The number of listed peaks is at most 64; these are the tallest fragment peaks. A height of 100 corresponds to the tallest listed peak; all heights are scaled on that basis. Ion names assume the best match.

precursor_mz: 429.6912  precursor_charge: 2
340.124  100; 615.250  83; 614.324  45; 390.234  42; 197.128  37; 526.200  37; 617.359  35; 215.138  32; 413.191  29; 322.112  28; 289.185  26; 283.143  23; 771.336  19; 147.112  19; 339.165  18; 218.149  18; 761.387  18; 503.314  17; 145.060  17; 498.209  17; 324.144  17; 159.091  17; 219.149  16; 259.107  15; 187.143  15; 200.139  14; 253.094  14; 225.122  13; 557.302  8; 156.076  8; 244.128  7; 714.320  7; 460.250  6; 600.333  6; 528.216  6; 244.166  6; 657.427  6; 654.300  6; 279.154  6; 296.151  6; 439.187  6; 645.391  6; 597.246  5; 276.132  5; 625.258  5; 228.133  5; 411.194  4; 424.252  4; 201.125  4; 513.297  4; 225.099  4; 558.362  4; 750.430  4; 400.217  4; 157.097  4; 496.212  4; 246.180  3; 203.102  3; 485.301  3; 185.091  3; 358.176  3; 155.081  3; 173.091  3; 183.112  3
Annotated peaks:
276.13	y2
413.19	y3
528.22	y4
615.25	y5
714.32	y6
771.34	y7
145.06	b2
244.13	b3
597.25	y5-H2O
322.11	int SDH-H2O
340.12	int SDH
526.20	int SDHW
159.09	immonium W
Candidate: SGVSDHWA
Certainty: near certain, 99%
Chemical formula: C37H51N11O13
Share of listed intensity explained: 38%
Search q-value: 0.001
Source protein: Methylcrotonoyl-CoA carboxylase beta chain, mitochondrial (MCCC2, Q9HCC0)
Taxon: Homo sapiens
Neutral mass: 857.368 Da
Cleavage: one end was not made by the enzyme
Residues the ladder does not order: W7-A8

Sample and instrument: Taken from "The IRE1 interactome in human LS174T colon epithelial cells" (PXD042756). The biological material was derived from Homo sapiens. Conditions of this sample: strain: LS174T; material: colon epithelial cell line. Digested with trypsin. Mass spectrometer: Q Exactive. Peaks come from MaxQuant's processed lists, in which most multiply charged fragments are given as 1+.